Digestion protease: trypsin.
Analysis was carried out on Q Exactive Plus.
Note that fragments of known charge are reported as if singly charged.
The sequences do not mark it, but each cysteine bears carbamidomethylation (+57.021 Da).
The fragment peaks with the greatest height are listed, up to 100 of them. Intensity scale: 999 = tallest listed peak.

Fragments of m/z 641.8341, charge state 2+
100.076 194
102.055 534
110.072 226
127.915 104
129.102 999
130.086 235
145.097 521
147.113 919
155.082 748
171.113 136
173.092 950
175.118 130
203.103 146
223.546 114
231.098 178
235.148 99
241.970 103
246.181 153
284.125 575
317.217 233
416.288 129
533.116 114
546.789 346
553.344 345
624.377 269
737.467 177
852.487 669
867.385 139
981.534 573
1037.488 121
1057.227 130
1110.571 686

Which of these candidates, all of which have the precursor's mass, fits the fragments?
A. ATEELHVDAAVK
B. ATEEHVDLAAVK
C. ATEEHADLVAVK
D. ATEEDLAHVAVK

ATEEDLAHVAVK (D).

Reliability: 0.99
Fragment matches: 102.06 imm. E, 110.07 imm. H, 129.10 y1-H2O, 130.09 y1-NH3, 145.10 a2, 147.11 y1, 155.08 b2-H2O, 171.11 internal VA, 173.09 b2, 203.10 internal TE-CO, 231.10 internal TE, 246.18 y2, 284.13 b3-H2O, 317.22 y3, 416.29 y4, 546.79 y10-H2O++, 553.34 y5, 624.38 y6, 737.47 y7, 852.49 y8, 867.39 b8, 981.53 y9, 1037.49 b10, 1110.57 y10